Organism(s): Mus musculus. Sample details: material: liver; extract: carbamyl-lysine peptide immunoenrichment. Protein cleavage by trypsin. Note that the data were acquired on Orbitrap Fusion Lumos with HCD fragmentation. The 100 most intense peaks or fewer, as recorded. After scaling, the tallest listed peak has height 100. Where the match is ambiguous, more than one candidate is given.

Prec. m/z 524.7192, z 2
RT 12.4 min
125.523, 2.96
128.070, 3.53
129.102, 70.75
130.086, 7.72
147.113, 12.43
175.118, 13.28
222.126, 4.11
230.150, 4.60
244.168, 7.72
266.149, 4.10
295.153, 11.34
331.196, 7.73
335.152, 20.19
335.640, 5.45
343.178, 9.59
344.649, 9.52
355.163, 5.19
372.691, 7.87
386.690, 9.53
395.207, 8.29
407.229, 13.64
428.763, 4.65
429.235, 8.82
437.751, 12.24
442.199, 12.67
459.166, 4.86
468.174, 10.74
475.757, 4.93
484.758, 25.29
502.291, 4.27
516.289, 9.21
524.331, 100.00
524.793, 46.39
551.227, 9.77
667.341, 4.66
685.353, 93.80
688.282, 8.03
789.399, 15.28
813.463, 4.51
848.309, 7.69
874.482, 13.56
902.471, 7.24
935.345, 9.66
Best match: ISC(cam)HTDC(cam)R (confident)
Calculated mass: 1047.4226 Da; Error: +1.2 ppm; Share of listed intensity explained: 15%; Measured neutral mass: 1047.424 Da; Order taken from the database: T5-D6
Peak labels: 175.12 y1, 335.15 y2, 335.64 y5-H2O 2+, 344.65 y5 2+, 459.17 y7-H2O 2+, 468.17 y7 2+, 551.23 y4, 688.28 y5, 848.31 y6, 935.35 y7